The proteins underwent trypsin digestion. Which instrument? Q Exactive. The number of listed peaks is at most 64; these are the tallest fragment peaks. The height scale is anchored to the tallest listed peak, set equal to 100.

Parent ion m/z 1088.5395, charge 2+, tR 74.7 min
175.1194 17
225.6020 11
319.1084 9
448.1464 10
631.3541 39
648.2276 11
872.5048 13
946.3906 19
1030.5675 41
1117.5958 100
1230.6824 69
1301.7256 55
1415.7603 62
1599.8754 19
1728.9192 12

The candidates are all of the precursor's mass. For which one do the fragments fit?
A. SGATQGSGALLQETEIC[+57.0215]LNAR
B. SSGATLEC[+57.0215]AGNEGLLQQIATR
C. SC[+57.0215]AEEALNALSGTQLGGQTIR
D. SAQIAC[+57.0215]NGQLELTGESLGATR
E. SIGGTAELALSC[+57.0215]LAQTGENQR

Answer: C (SC[+57.0215]AEEALNALSGTQLGGQTIR). Series b and y, matched ions: 1 for A, 1 for B, 14 for C, 1 for D and 1 for E.

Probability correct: 0.99
Annotation:
| m/z | ion |
|---|---|
| 175.12 | y1 |
| 319.11 | b3 |
| 448.15 | b4 |
| 631.35 | y6 |
| 648.23 | b6 |
| 872.50 | y8 |
| 946.39 | b9 |
| 1030.57 | y10 |
| 1117.60 | y11 |
| 1230.68 | y12 |
| 1301.73 | y13 |
| 1415.76 | y14 |
| 1599.88 | y16 |
| 1728.92 | y17 |